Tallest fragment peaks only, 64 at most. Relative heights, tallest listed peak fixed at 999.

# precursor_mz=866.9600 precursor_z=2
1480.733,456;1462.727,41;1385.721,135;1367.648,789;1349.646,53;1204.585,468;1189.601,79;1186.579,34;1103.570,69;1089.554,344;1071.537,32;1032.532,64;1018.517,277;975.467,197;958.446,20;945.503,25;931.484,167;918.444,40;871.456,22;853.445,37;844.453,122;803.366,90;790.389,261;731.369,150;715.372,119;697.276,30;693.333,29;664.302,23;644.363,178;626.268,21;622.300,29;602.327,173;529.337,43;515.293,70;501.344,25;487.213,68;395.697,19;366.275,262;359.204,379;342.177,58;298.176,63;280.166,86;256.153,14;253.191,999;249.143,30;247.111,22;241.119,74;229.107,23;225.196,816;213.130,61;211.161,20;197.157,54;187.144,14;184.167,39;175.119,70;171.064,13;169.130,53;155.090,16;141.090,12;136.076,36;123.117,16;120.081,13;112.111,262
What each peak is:
  175.12 y1
  359.20 y3
  515.29 y5
  602.33 y6
  731.37 y7
  844.45 y8
  931.48 y9
  1018.52 y10
  1089.55 y11
  1204.59 y12
  1367.65 y13
  1480.73 y14
  253.19 b2
  366.28 b3
  529.34 b4
  644.36 b5
  342.18 y3-NH3
  1071.54 y11-H2O
  1186.58 y12-H2O
  1349.65 y13-H2O
  1462.73 y14-H2O
  871.46 b8-H2O
  112.11 a1
  225.20 a2
  501.34 a4
  136.08 Imm-Y
Ranking:
* (+26.02)-LLIYDASSLESGVPSR [85%]
PTMs: an acetaldehyde adduct on the N-terminus
Calculated mass: 1731.9043 Da
Error: +0.7 ppm
Share of listed intensity explained: 76%
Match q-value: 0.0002
From protein: Immunoglobulin kappa variable 1D-13 (IGKV1D-13, A0A0B4J2D9)
Position in protein: 68-83
Species: Homo sapiens
Neutral mass: 1731.905 Da

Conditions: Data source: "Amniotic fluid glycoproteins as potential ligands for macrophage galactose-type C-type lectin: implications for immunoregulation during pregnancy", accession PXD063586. organism=Homo sapiens. The sample: material: amniotic fluid. Digestion was done with trypsin. Data acquired on Orbitrap Exploris 480.